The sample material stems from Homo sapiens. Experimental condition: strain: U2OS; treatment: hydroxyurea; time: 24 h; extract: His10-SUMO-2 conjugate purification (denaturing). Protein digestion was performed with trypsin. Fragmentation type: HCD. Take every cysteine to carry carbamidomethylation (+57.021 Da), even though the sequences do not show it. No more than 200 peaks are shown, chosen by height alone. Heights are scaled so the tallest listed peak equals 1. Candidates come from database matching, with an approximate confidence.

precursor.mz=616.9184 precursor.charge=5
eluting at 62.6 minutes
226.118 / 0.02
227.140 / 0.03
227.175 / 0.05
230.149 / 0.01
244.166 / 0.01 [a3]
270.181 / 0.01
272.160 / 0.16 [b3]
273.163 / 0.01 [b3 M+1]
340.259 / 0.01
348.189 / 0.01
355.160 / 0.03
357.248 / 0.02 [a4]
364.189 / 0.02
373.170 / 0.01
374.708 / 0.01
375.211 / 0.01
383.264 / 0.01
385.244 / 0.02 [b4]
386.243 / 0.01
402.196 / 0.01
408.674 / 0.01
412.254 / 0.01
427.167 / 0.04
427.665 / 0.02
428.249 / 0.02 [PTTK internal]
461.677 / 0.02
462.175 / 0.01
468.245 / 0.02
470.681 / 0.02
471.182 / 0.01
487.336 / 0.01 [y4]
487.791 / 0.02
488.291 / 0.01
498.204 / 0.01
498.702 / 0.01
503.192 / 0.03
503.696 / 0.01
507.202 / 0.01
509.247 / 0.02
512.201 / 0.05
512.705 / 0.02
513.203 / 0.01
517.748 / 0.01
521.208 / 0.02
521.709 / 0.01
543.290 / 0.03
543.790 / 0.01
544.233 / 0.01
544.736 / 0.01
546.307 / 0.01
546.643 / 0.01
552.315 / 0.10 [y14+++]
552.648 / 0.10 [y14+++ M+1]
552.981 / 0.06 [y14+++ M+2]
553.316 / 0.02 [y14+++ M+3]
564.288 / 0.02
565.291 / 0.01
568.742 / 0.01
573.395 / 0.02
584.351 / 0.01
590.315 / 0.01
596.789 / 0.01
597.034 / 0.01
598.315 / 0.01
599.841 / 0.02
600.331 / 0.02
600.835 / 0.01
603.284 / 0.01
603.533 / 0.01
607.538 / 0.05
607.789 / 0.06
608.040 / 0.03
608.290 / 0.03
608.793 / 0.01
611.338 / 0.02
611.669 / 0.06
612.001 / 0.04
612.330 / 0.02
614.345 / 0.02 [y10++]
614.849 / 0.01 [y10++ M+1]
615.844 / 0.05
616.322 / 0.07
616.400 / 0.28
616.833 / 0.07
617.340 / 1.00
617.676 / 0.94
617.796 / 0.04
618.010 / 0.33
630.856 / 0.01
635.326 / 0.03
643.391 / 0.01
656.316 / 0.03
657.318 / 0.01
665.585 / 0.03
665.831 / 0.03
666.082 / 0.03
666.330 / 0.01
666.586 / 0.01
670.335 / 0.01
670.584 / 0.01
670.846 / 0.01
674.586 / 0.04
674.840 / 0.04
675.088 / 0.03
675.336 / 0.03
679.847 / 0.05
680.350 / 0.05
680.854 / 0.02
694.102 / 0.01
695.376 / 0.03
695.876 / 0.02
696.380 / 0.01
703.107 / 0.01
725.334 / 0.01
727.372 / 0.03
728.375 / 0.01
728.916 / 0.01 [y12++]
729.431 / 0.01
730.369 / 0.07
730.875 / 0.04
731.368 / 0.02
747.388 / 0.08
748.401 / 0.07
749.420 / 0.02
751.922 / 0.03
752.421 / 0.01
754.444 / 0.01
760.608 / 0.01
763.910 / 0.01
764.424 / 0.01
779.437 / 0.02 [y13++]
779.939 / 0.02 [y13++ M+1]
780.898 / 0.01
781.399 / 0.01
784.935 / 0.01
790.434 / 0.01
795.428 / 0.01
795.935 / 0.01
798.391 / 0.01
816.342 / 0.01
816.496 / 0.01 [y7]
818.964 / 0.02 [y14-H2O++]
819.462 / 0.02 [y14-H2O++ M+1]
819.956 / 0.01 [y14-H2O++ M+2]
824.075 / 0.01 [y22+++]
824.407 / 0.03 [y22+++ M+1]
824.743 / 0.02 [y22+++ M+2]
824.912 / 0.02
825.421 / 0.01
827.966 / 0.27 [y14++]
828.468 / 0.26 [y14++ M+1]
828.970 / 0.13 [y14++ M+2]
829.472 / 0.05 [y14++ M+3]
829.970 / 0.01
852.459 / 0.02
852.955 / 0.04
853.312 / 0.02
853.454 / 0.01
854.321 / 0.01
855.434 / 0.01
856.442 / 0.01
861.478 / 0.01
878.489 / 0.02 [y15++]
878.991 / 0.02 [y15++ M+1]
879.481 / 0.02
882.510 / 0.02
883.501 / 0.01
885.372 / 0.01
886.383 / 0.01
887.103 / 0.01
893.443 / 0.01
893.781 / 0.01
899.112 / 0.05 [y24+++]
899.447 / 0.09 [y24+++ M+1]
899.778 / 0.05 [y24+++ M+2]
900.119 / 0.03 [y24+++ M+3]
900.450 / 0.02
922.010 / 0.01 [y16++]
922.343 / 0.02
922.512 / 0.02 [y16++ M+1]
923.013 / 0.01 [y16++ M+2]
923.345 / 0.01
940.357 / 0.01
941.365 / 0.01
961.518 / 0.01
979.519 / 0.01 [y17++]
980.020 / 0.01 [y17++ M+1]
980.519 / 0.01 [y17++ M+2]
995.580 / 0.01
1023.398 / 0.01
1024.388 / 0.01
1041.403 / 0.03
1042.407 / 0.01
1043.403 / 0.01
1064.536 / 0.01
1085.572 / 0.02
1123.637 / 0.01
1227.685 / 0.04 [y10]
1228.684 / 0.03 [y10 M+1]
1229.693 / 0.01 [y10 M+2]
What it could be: {"SALIPQHSAGCDSTPTTKPQWSLELARK at M+1": 0.80, "SALIPQ(deam)HSAGCDSTPTTKPQWSLELARK": 0.10}
From protein: Transcription initiation factor TFIID subunit 2 (TAF2, Q6P1X5)
Protein positions: 1083-1110
Protein's organism: Homo sapiens
Neutral mass: 3079.556 Da (M+1 peak)